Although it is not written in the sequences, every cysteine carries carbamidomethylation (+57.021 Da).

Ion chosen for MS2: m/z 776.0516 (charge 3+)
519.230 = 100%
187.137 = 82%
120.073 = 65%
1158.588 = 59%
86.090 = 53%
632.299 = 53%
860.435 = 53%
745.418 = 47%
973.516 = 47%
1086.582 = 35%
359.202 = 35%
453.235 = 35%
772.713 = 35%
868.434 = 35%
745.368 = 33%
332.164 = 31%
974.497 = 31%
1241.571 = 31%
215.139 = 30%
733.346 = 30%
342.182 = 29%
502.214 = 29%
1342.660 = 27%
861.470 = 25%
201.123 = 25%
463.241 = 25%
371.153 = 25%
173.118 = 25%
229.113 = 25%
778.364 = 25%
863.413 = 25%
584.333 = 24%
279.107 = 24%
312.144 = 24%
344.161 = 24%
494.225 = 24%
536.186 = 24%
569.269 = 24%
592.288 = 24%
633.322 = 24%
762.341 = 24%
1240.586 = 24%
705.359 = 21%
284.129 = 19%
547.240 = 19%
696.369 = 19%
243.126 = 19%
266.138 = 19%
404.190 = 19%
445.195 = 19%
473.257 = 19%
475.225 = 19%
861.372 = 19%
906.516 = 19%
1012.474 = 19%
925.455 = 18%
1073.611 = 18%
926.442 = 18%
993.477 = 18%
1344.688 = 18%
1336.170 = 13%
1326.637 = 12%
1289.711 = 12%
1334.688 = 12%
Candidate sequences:
* VSYLEIYNEEILDLLCPSR | 90%
Modifications: only the fixed ones
Formula: C104H164N24O34S
Calculated mass: 2325.1562 Da
Share of listed intensity explained: 25%
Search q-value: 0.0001
Residues whose order the peaks leave open: V1-E5, I6-Y7, D13-L15, P17-R19
Assigned peaks:
- 359.202: y3+
- 519.230: y4+
- 860.435: y7+
- 973.516: y8+
- 1086.582: y9+
- 1344.688: y11+
- 592.288: b5+
- 868.434: b7+
- 1240.586: b10+
- 342.182: y3-NH3+
- 502.214: y4-NH3+
- 332.164: b3-H2O+

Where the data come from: The sample material stems from Homo sapiens. Deep one-shot shotgun proteome profiling of a human induced pluripotent stem cell line using a two-meter monolithic silica C18 capillary column without prefractionation. Measurements were done in triplicate to build a customized protein database; there are no experimental groups. Tryptic digest of 4 µg cell lysate injected directly onto a 2 m, 100 µm i.d. monolithic silica C18 capillary column; 8 h gradient at 500 nL/min; TripleTOF 5600; triplicate measurements. Conditions of this sample: strain: induced pluripotent stem cell line 606A1, passage 46; material: cell lysate. The digestion used trypsin. Acquisition was done on TripleTOF 5600.